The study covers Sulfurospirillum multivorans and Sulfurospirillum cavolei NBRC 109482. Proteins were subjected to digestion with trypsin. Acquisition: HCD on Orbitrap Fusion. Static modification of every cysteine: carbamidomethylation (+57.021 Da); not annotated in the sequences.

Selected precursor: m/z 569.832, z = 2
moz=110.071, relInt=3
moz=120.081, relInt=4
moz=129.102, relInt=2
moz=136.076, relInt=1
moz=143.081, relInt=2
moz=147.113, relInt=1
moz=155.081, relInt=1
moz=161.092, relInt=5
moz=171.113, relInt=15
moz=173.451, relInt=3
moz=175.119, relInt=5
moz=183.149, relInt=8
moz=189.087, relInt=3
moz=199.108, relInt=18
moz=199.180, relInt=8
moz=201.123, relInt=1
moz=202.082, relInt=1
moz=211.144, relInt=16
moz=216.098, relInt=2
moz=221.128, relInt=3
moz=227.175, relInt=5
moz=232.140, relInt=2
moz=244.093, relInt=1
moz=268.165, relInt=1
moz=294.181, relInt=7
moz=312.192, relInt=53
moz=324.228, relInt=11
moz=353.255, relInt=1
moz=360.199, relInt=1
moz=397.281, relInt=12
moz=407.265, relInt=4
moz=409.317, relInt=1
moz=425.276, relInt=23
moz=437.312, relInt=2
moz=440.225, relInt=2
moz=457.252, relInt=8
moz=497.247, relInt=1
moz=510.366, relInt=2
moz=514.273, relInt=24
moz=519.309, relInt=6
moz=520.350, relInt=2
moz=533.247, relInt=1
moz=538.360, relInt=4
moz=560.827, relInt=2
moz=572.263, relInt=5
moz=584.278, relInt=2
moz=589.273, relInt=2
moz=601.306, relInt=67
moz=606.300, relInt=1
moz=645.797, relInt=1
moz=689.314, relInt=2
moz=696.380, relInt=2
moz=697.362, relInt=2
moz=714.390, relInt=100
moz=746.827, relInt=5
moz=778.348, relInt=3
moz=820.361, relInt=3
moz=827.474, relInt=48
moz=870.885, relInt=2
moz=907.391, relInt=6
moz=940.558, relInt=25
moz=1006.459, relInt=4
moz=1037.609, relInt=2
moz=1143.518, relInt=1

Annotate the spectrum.
155.081 = internal GP, 171.113 = a2, 175.119 = y1, 183.149 = internal PL-CO, 199.108 = b2, 199.180 = internal LI-CO, 201.123 = internal IS, 211.144 = internal PL, 227.175 = internal LI, 294.181 = b3-H2O, 312.192 = b3, 324.228 = internal PLI, 360.199 = y3, 397.281 = a4, 407.265 = b4-H2O, 425.276 = b4, 437.312 = internal PLII, 440.225 = y4-NH3, 457.252 = y4, 497.247 = y5-NH3, 510.366 = a5, 514.273 = y5, 519.309 = y10^2+, 520.350 = b5-H2O, 538.360 = b5, 560.827 = prec-H2O^2+, 584.278 = y6-NH3, 601.306 = y6, 696.380 = y7-H2O, 697.362 = y7-NH3, 714.390 = y7, 827.474 = y8, 940.558 = y9, 1037.609 = y10

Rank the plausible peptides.
TPLIISGPANR [99%]